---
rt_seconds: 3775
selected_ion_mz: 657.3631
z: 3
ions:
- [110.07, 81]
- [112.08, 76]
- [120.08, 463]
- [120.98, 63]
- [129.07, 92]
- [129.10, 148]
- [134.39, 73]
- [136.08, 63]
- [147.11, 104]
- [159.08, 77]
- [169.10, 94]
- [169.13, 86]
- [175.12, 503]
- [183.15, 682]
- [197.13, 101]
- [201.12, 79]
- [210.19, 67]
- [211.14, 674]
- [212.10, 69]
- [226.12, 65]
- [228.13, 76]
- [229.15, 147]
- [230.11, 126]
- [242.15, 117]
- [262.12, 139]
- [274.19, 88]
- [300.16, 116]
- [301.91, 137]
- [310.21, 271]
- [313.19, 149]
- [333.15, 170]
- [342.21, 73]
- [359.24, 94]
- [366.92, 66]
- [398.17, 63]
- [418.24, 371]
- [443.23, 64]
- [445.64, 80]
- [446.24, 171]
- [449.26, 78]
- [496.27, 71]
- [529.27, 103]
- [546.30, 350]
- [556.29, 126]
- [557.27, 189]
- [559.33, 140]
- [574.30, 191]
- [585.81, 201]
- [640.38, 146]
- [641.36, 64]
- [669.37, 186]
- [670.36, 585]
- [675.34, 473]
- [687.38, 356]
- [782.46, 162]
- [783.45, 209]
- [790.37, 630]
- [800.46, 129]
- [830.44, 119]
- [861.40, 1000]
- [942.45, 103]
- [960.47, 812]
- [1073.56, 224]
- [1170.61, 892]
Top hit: QLAFNLLPLVADEQGSVR (prob. 99%)
Elemental formula: C88H144N24O27 | Residues the ladder does not order: Q1-L2, F4-N5, G15-S16
Fragment matches:
  175.12 y1
  274.19 y2
  418.24 y4
  546.30 y5
  675.34 y6
  790.37 y7
  861.40 y8
  960.47 y9
  1073.56 y10
  1170.61 y11
  585.81 y11++
  242.15 b2
  313.19 b3
  574.30 b5
  687.38 b6
  529.27 y5-NH3
  443.23 b4-NH3
  556.29 b5-H2O
  557.27 b5-NH3
  669.37 b6-H2O
  670.36 b6-NH3
  782.46 b7-H2O
  783.45 b7-NH3
  183.15 LP-CO internal
  211.14 LP internal
  228.13 NL internal
  262.12 FN internal
  310.21 PLV internal
  333.15 AFN internal
  496.27 PLVAD internal
  120.08 imm(F)

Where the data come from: Cleaved with trypsin. MS instrument: Q Exactive | fragmentation: HCD.